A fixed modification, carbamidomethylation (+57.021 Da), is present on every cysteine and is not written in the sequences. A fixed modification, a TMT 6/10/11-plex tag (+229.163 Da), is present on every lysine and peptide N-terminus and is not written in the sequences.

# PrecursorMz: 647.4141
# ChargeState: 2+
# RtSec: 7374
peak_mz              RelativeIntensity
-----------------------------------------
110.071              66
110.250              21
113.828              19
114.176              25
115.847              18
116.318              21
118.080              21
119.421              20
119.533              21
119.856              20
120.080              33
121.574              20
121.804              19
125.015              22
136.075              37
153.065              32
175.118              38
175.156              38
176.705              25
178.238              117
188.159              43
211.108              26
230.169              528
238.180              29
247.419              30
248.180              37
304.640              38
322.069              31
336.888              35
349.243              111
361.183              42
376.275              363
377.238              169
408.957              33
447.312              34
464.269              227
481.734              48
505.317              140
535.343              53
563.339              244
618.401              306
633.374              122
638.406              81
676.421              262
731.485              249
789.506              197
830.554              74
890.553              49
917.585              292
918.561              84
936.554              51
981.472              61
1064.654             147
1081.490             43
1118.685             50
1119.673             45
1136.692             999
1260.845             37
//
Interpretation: FSVILEK (near certain)
Modified residues: only the fixed ones; Elemental formula: C56[13C]8H106N10[15N]2O15; Theoretical neutral mass: 1292.8110 Da; Matched intensity: 55%; Bonds covered: 6 of 6; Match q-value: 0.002; Measured neutral mass: 1292.814 Da; Termini: one end was not made by the enzyme; Order not shown by the fragments: none
Explained peaks:
120.08 immonium F
230.17 whole tag
349.24 a1
376.28 y1
377.24 b1
464.27 b2
505.32 y2
535.34 a3
563.34 b3
618.40 y3
638.41 prec-H2O++
676.42 b4
731.49 y4
789.51 b5
830.55 y5
917.59 y6

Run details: The sample material stems from Felis catus. Conditions of this sample: material: kidney cortex. Digestion protease: trypsin. Spectra were acquired on Orbitrap Fusion Lumos.